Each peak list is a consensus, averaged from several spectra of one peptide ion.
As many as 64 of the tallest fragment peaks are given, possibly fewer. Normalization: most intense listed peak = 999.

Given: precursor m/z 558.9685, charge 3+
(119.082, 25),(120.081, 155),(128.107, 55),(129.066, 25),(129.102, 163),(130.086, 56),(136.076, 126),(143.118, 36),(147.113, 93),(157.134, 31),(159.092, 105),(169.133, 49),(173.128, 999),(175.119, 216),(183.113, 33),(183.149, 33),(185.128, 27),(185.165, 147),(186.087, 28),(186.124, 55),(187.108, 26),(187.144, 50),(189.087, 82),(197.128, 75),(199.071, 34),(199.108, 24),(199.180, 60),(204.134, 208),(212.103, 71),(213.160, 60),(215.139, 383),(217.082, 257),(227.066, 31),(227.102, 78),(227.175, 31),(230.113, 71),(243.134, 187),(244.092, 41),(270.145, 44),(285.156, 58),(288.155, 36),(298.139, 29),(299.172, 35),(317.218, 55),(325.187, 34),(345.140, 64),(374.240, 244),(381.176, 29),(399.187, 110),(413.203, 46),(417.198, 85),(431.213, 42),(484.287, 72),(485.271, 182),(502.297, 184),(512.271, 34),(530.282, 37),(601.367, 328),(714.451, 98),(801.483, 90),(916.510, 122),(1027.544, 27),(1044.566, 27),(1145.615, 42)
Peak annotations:
| m/z | ion |
|---|---|
| 147.113 | y1 |
| 204.134 | y2 |
| 317.218 | y3 |
| 374.240 | y4 |
| 502.297 | y5 |
| 601.367 | y6 |
| 714.451 | y7 |
| 801.483 | y8 |
| 916.510 | y9 |
| 1044.566 | y10 |
| 1145.615 | y11 |
| 288.155 | b3 |
| 417.198 | b4 |
| 530.282 | b5 |
| 129.102 | y1-H2O |
| 130.086 | y1-NH3 |
| 186.124 | y2-H2O |
| 187.108 | y2-NH3 |
| 485.271 | y5-NH3 |
| 1027.544 | y10-NH3 |
| 183.113 | b2-H2O |
| 270.145 | b3-H2O |
| 399.187 | b4-H2O |
| 512.271 | b5-H2O |
| 173.128 | a2 |
| 185.165 | int LV-CO |
| 186.087 | int QG |
| 187.144 | int IT-CO |
| 189.087 | int SE-CO |
| 197.128 | int IT-H2O |
| 199.071 | int SE-H2O |
| 212.103 | int TQ-H2O |
| 213.160 | int LV |
| 215.139 | int IT |
| 217.082 | int SE |
| 230.113 | int TQ |
| 243.134 | int EI |
| 244.092 | int QD |
| 285.156 | int VQG |
| 299.172 | int QGL |
| 345.140 | int TQD |
| 431.213 | int SEIT |
Top candidate: SISEITQDSLVQGLGK
How sure: firm, 99%
PTMs: none; Bonds covered: 13 of 15; Taxon: Escherichia coli; Order not shown by the fragments: S1-S3

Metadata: The biological source of the sample is Escherichia coli. MS2 fragmentation method: HCD.